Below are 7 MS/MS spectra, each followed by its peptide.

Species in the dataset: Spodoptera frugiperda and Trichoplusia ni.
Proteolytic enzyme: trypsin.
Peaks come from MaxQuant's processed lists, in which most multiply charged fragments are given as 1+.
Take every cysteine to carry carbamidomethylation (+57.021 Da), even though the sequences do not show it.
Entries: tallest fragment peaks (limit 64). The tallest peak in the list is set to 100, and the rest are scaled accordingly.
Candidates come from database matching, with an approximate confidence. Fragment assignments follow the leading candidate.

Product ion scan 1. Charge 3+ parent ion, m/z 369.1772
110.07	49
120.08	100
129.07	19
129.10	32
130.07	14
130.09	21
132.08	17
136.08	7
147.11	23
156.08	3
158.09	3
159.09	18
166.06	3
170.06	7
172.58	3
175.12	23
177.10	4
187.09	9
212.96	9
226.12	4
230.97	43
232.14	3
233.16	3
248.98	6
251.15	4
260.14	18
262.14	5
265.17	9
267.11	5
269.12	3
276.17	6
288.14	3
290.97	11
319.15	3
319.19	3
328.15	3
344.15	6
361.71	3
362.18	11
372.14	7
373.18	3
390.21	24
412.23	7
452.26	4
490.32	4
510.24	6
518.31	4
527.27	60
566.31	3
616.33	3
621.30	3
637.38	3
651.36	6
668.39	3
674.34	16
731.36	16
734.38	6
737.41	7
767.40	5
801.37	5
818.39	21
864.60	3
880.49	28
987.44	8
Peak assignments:
  110.07 Imm-H
  120.08 Imm-F
  158.09 y1-NH3
  159.09 Imm-W
  175.12 y1
  260.14 a2
  276.17 y2
  288.14 b2
  373.18 y3-NH3
  390.21 y3
  510.24 y4-NH3
  527.27 y4
  674.34 y5
  731.36 y6
  818.39 y7
  987.44 y8-NH3
Rank 1: TWSGFHNTR
Assignment confidence: confident
Calculated mass: 1104.5101 Da | Intensity explained: 48% | Bonds covered: 7 of 8 | Protein: SFRICE_018937 (SFRICE_018937, A0A2H1WKW8) | Taxon: Spodoptera frugiperda

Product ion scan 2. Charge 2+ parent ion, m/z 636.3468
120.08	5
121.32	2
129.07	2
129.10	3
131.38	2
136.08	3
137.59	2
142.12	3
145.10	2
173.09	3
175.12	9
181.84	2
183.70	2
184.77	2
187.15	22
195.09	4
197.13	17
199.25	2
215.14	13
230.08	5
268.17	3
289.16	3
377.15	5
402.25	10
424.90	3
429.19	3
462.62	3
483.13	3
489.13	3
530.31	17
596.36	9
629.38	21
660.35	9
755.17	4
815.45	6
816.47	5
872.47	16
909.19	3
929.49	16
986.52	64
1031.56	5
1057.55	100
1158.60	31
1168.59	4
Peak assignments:
  129.07 AG internal
  145.10 TA-CO internal
  173.09 TA internal
  175.12 y1
  187.15 a2
  197.13 b2-H2O
  215.14 b2
  268.17 b3-H2O
  289.16 y2
  402.25 y3
  530.31 y4
  629.38 y5
  815.45 y6
  872.47 y7
  929.49 y8
  986.52 y9
  1057.55 y10
  1158.60 y11
Rank 1: ITAGGGWVQLNR
Assignment confidence: confident
Calculated mass: 1270.6782 Da | Intensity explained: 79% | Bonds covered: 11 of 11

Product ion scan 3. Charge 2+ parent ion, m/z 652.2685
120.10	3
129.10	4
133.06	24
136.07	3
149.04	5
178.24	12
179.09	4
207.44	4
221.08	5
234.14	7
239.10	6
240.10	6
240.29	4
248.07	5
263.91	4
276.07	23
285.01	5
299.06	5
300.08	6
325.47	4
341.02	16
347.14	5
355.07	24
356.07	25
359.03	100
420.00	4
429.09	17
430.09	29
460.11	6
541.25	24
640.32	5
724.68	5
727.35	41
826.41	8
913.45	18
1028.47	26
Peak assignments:
  129.10 y1-H2O
  234.14 y2
  248.07 a2
  276.07 b2
  347.14 SVC internal
  460.11 b4-H2O
  541.25 y4
  640.32 y5
  727.35 y6
  826.41 y7
  913.45 y8
  1028.47 y9
Rank 1: DCDSVSVCFSK
Assignment confidence: confident
Calculated mass: 1302.5220 Da | Intensity explained: 35% | Bonds covered: 7 of 10 | Protein: Probable low-specificity L-threonine aldolase 2 isoform X1 (LOC113492217, A0A7E5VAS6) | Taxon: Trichoplusia ni

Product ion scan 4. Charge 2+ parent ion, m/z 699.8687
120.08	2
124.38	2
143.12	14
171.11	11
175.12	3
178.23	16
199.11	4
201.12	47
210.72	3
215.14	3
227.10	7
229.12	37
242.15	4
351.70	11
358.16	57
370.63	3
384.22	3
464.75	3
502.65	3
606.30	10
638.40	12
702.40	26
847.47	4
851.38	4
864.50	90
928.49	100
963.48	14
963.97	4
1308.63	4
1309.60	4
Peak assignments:
  143.12 IG-CO internal
  171.11 IG internal
  175.12 y1
  199.11 PE-CO internal
  201.12 a2
  227.10 PE internal
  229.12 b2
  351.70 y6²⁺
  358.16 b3
  464.75 y8²⁺
  638.40 y6-CH4SO
  702.40 y6
  864.50 y8-CH4SO
  928.49 y8
Rank 1: DIEIPEPIGM(ox)LR
Assignment confidence: probable
Calculated mass: 1397.7225 Da | Intensity explained: 83% | Bonds covered: 5 of 11 | Protein: Protein anon-37Cs-like isoform X1 (LOC113508941, A0A7E5X3Y2) | Taxon: Trichoplusia ni

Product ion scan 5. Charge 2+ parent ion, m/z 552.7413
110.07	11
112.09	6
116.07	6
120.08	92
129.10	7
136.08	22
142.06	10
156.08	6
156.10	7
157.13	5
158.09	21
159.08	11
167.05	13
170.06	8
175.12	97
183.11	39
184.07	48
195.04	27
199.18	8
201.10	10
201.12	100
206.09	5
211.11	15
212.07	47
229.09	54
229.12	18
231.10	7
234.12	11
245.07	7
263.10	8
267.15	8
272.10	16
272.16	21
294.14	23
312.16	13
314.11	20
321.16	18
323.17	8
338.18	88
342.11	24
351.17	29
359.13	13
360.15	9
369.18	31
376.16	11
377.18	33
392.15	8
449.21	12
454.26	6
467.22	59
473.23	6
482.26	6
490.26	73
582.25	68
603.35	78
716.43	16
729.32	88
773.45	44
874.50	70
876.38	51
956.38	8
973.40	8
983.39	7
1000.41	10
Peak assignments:
  112.09 Imm-R-NH3
  120.08 Imm-F
  136.08 Imm-Y
  158.09 y1-NH3
  175.12 y1
  201.10 a2
  212.07 b2-NH3
  229.09 b2
  263.10 FD internal
  321.16 y2-NH3
  338.18 y2
  359.13 b3-NH3
  376.16 b3
  392.15 FDE internal
  449.21 y3-H2O
  467.22 y3
  582.25 y4
  729.32 y5
  876.38 y6
  973.40 y7-NH3
Rank 1: NNFFDEYR
Assignment confidence: confident
Calculated mass: 1103.4672 Da | Intensity explained: 46% | Bonds covered: 6 of 7

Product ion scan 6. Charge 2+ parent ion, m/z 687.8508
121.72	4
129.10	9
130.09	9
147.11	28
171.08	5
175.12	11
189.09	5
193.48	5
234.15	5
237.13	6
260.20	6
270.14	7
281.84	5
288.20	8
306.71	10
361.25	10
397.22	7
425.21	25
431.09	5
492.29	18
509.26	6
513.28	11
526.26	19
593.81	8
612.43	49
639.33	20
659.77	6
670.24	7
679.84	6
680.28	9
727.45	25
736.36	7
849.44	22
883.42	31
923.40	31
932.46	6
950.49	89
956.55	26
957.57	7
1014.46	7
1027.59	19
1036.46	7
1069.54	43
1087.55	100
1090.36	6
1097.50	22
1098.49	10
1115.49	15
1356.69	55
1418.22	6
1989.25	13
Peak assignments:
  129.10 y1-H2O
  130.09 y1-NH3
  147.11 y1
  171.08 b2-H2O
  189.09 b2
  237.13 VH internal
  260.20 y2
  270.14 b3-H2O
  361.25 y3
  397.22 a4
  425.21 b4
  492.29 y4
  526.26 b5
  593.81 y10²⁺
  736.36 y6
  849.44 y7
  883.42 b8
  950.49 y8
  1014.46 b9
  1069.54 y9-H2O
  1087.55 y9
  1097.50 b10-H2O
Rank 1: STVHTLEDMTIK
Assignment confidence: confident
Calculated mass: 1373.6861 Da | Intensity explained: 55% | Bonds covered: 9 of 11 | Protein: Leucine-rich PPR motif-containing protein, mitochondrial-like (LOC113501818, A0A7E5WDZ9) | Taxon: Trichoplusia ni

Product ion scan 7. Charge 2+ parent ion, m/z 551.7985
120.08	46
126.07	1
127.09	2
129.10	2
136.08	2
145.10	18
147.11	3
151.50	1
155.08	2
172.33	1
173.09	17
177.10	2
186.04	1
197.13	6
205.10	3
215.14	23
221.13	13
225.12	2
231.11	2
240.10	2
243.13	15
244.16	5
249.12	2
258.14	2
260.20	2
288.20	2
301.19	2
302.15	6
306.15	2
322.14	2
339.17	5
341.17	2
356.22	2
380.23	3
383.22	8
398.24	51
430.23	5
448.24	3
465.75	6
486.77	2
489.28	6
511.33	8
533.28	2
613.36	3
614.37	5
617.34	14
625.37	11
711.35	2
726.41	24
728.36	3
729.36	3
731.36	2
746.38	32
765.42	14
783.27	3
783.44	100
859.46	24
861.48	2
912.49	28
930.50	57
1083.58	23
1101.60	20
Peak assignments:
  120.08 Imm-F
  129.10 y1-H2O
  145.10 a2
  147.11 y1
  155.08 b2-H2O
  173.09 b2
  177.10 FG-CO internal
  205.10 FG internal
  221.13 TF-CO internal
  231.11 TF-H2O internal
  244.16 y2
  249.12 TF internal
  301.19 y3
  302.15 b3-H2O
  306.15 TFG internal
  380.23 y4-H2O
  383.22 y8-H2O²⁺
  398.24 y4
  465.75 y9²⁺
  511.33 y5
  625.37 y6
  726.41 y7
  765.42 y8-H2O
  783.44 y8
  912.49 y9-H2O
  930.50 y9
Rank 1: ATFGTNLPGPK
Assignment confidence: confident
Calculated mass: 1101.5819 Da | Intensity explained: 66% | Bonds covered: 9 of 10 | Protein: T-cell immunomodulatory protein (LOC113504624, A0A7E5WQ04) | Taxon: Trichoplusia ni